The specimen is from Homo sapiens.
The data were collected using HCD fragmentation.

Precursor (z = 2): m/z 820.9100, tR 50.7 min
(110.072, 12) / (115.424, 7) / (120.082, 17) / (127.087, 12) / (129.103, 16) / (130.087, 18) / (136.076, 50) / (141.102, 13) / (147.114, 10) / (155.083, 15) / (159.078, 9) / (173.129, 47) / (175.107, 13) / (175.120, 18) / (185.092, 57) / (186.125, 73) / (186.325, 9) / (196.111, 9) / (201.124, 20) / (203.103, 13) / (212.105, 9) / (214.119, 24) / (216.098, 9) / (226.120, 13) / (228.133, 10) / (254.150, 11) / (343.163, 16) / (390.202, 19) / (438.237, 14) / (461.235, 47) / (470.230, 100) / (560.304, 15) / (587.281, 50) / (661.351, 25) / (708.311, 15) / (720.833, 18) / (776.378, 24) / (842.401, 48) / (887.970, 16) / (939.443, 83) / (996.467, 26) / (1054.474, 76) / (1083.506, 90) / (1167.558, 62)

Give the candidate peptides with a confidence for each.
#1 TTASLLDYDTVAGADK, probability 0.99

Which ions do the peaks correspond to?
129.103 y1-H2O+ | 130.087 y1-NH3+ | 136.076 imm. Y | 147.114 y1+ | 159.078 int. AS | 173.129 int. SL-CO | 175.107 a2+ | 185.092 b2-H2O+ | 201.124 int. SL | 203.103 b2+ | 228.133 int. VAG | 343.163 b4-H2O+ | 390.202 y4+ | 461.235 y5+ | 470.230 y9++ | 560.304 y6+ | 661.351 y7+ | 776.378 y8+ | 939.443 y9+ | 1054.474 y10+ | 1167.558 y11+